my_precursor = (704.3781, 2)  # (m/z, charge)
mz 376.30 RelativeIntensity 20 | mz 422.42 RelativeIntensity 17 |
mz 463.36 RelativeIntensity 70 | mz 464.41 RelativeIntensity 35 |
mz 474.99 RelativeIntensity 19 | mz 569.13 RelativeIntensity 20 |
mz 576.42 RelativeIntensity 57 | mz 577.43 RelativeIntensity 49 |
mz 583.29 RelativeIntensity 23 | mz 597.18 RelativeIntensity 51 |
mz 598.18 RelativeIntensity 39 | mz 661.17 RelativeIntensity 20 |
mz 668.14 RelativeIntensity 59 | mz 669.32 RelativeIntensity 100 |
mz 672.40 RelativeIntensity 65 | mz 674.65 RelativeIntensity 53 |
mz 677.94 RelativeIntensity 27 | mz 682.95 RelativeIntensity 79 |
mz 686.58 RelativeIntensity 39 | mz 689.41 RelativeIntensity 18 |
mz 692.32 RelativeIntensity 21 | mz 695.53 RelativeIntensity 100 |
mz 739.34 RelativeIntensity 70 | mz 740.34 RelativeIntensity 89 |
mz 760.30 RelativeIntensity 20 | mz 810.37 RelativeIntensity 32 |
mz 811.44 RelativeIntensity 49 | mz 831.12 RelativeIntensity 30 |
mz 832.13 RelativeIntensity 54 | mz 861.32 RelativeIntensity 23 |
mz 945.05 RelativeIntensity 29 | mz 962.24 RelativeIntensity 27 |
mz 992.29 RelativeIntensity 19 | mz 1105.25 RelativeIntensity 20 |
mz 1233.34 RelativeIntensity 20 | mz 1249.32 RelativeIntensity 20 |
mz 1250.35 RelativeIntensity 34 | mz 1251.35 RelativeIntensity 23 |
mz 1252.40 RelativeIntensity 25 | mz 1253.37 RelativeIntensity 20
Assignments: b4 (661.17) | b5 +V (760.30) | b6 +T (861.32) | b7 +M (992.29) | precursor-H2O++ (695.53)
Proposed peptide: (+229.16)-SESQVTMLQR
Match probability: 0.90
Modifications: a TMT 6/10/11-plex tag on the N-terminus
Molecular formula: C55[13C]4H103N16[15N]O20S
Mass error: +1.8 ppm
Backbone bonds with an ion: 4 of 9
Protein: Cationic amino acid transporter 2 (SLC7A2, P52569)
Species: Homo sapiens
Neutral mass: 1406.742 Da
Residues whose order the peaks leave open: S1-Q4, L8-R10

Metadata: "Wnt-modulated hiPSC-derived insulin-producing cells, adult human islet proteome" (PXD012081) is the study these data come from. The sample was taken from Homo sapiens. Sample details: run type: fraction series; material: hiPSC-derived pancreatic endocrine cells and adult pancreatic islets (mixed in TMT pool); extract: basic pH reversed-phase peptide fraction. The protein sample was treated with trypsin for digestion. Setup: Orbitrap Fusion, CID. Fragments were measured at unit resolution, so match them within 0.5 m/z.